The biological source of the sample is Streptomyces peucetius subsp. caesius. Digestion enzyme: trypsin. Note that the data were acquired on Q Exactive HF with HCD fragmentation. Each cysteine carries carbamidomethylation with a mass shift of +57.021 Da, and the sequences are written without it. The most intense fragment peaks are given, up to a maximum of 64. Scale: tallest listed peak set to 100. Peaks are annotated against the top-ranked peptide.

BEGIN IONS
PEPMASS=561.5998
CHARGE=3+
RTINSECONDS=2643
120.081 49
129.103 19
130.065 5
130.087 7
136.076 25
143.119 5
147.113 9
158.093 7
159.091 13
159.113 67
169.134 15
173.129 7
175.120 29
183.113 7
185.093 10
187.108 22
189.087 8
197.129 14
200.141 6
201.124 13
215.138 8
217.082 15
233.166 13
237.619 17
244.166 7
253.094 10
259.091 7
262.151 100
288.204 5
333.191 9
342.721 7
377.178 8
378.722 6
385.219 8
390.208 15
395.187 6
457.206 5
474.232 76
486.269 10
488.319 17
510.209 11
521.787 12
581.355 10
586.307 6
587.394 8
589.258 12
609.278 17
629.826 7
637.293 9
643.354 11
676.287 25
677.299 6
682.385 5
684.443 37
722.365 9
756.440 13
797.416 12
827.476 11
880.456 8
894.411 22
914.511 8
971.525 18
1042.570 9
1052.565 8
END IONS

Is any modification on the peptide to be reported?
None to report.

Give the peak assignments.
y1 +R: 175.120
y2 +S: 262.151
y3 +D: 377.178
y4 +P: 474.232
y4++: 237.619
y5 +D: 589.258
y6 +S: 676.287
b3 +WAH: 395.187
b4 +D: 510.209
b5 +V: 609.278
b6 +L: 722.365
b8 +GD: 894.411
y1-NH3: 158.093
y4-NH3: 457.206
b3-H2O++: 189.087
imm. W: 159.091

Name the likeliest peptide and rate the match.
WAHDVLGDLSDPDSR [99%]

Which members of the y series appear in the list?
y1, y2, y3, y4, y5 and y6.

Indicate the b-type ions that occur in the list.
b3, b4, b5, b6 and b8.

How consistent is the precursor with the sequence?
The calculated m/z is 561.5971, so the error is +4.7 ppm.

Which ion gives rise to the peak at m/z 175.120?
For m/z 175.120, the assignment is y1: the last residue (R), charge 1+.